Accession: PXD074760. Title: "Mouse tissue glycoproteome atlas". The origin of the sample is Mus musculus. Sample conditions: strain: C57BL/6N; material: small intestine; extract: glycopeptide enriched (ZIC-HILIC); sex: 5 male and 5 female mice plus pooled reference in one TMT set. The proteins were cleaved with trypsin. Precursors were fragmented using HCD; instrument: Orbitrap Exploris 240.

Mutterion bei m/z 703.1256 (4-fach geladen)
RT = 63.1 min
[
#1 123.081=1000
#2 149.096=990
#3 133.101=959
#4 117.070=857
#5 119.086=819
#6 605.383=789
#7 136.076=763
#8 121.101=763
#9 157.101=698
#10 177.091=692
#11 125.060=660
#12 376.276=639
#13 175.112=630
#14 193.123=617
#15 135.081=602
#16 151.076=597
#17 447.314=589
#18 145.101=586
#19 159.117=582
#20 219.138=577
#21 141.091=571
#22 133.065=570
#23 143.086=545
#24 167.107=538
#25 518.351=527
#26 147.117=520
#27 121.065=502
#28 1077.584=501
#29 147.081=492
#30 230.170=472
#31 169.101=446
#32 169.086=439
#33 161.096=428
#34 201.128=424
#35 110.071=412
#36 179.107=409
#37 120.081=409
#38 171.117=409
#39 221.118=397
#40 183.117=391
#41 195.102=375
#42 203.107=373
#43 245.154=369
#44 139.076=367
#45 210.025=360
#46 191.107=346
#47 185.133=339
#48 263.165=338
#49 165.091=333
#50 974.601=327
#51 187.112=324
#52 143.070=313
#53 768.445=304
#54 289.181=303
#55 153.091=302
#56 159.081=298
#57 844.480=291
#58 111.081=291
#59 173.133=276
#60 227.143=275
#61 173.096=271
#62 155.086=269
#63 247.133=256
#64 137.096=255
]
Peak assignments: y4 605.38, imm(Y) 136.08, y1 376.28, y2 447.31, y3 518.35, b9 1077.58, cleaved tag 230.17, imm(F) 120.08, y5 768.45, b6-H2O 844.48
Proposed sequence: (tmt)-ILMTSSASGIYGNFGQANYSAAK(tmt), probability 0.90
Mods: a TMT 6/10/11-plex tag on the N-terminus and a TMT 6/10/11-plex tag on K23
Theoretical neutral mass: 2808.4522 Da
Matched intensity: 17%
Bond coverage: 6 of 22
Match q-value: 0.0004
From protein: Peroxisomal multifunctional enzyme type 2 (Hsd17b4, P51660)
Residues: 146-168
Neutral mass: 2808.473 Da
Order taken from the database: I1-G9, I10-N18